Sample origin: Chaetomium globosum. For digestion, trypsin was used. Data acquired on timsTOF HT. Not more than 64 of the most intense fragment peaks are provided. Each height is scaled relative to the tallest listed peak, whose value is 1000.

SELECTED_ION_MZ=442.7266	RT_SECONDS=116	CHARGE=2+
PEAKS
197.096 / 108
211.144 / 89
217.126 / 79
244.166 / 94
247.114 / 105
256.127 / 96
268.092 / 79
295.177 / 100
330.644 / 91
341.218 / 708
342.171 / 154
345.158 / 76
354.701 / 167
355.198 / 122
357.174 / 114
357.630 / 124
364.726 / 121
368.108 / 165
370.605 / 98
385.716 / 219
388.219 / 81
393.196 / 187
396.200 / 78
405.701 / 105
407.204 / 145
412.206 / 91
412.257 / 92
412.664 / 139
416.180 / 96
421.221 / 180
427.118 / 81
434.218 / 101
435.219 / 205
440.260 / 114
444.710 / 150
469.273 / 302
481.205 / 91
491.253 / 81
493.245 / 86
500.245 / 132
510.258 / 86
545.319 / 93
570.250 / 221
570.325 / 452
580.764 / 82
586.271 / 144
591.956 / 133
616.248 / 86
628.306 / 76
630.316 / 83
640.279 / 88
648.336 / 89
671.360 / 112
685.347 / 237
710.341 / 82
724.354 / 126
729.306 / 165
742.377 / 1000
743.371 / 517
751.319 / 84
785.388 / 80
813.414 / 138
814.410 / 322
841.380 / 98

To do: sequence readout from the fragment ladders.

At charge 2+, a precursor m/z of 442.7266 gives a neutral mass of 883.439 Da.

The y ladder begins at 19.018 (water plus a proton) and is read from the C-terminus:
y2 244.166: +225.148 = maybe K + P; order not shown
y3 341.218: +97.052 = P
y4 412.257: +71.039 = A
y5 469.273: +57.016 = G
y6 570.325: +101.052 = T
y7 685.347: +115.022 = D
y8 742.377: +57.030 = G
y9 813.414: +71.037 = A
Spacing between the final y ion and MH+: 71.03 = A

Result: AAGDTGAP<gap 225.148>, incomplete where a mass is shown.

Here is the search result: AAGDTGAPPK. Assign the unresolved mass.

Gap 225.148 -> PK (225.148)
Its calculated mass is 883.440 Da, and the precursor gives 883.439.

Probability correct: 99%
Fragment matches:
244.166,y2
341.218,y3
407.204,y9²⁺
412.257,y4
416.180,b5
434.218,precursor-NH3²⁺
469.273,y5
570.325,y6
685.347,y7
724.354,y8-H2O
742.377,y8
813.414,y9